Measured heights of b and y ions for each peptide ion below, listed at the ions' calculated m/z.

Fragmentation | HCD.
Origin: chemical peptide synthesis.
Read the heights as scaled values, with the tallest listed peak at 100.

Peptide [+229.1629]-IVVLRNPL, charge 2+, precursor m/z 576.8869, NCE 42
[229.155, 89] y2; [343.198, 10] y3; [343.254, 63] b1; [405.792, 79] b5++;
[442.323, 77] b2; [462.813, 24] b6++; [499.299, 11] y4; [511.340, 5] b7++;
[541.391, 100] b3; [612.383, 8] y5; [654.475, 41] b4; [711.451, 14] y6;
[810.520, 39] y7; [924.619, 6] b6

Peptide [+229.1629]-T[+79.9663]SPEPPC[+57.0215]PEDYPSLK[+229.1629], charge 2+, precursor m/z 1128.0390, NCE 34
[376.276, 55] y1; [411.184, 47] b1; [489.360, 14] y2; [498.216, 20] b2;
[673.445, 92] y4; [724.312, 67] b4; [766.387, 95] y11++; [836.508, 100] y5;
[879.435, 6] y13++; [951.535, 18] y6; [1177.630, 45] y8; [1337.661, 6] y9;
[1419.570, 7] b10; [1434.714, 12] y10; [1531.766, 86] y11; [1757.862, 16] y13;
[1844.894, 8] y14

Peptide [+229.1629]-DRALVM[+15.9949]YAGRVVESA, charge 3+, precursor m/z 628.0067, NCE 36
[177.087, 100] y2; [251.153, 57] b2++; [286.671, 29] b3++; [306.130, 14] y3;
[343.213, 43] b4++; [345.197, 29] b1; [392.748, 57] b5++; [466.265, 43] b6++;
[547.797, 29] b7++; [685.419, 29] b4; [717.389, 71] y7; [788.426, 71] y8;
[951.489, 57] y9

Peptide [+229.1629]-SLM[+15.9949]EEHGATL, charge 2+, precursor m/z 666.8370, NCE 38
[132.102, 2] y1; [233.150, 12] y2; [317.202, 7] b1; [430.286, 13] b2;
[486.737, 69] b6++; [498.267, 15] y5; [515.247, 100] b7++; [550.766, 34] b8++;
[577.322, 10] b3; [601.290, 7] b9++; [627.310, 2] y6; [706.364, 21] b4;
[835.407, 48] b5; [972.466, 2] b6

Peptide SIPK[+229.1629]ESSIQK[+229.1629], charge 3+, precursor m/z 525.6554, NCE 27
[201.123, 12] b2; [252.671, 4] y2++; [309.213, 7] y3++; [352.729, 1] y4++;
[376.276, 24] y1; [436.258, 6] b6++; [479.774, 3] b7++; [504.334, 43] y2;
[617.418, 12] y3; [639.395, 4] y7++; [687.922, 100] y8++; [704.450, 12] y4;
[791.482, 7] y5; [871.509, 4] b6; [920.525, 1] y6

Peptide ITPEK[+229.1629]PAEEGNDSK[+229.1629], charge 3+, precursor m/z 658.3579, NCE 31
[215.139, 24] b2; [376.276, 13] y1; [463.308, 27] y2; [578.335, 15] y3;
[588.291, 27] y9++; [641.348, 1] b10++; [692.378, 9] y4; [749.399, 26] y5;
[766.920, 17] y10++; [798.492, 9] b5; [831.441, 9] y11++; [878.442, 14] y6;
[879.967, 100] y12++; [930.491, 3] y13++; [1007.484, 8] y7; [1078.521, 4] y8;
[1095.625, 3] b8; [1175.574, 26] y9

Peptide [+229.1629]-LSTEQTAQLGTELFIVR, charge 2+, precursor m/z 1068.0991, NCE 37
[175.119, 98] y1; [274.187, 19] y2; [343.254, 100] b1; [387.271, 18] y3;
[430.286, 63] b2; [531.334, 33] b3; [534.340, 20] y4; [647.424, 62] y5;
[660.377, 87] b4; [776.466, 13] y6; [788.435, 74] b5; [853.460, 2] y15++;
[877.514, 10] y7; [889.483, 59] b6; [934.536, 47] y8; [960.520, 62] b7;
[1047.620, 37] y9; [1088.578, 73] b8; [1175.678, 29] y10; [1201.663, 25] b9;
[1246.715, 46] y11; [1258.684, 10] b10; [1347.763, 43] y12; [1359.732, 7] b11;
[1475.822, 39] y13; [1488.774, 9] b12; [1601.858, 6] b13; [1604.864, 22] y14;
[1705.912, 20] y15; [1748.927, 10] b14; [1792.944, 44] y16; [1862.011, 3] b15;
[1961.079, 10] b16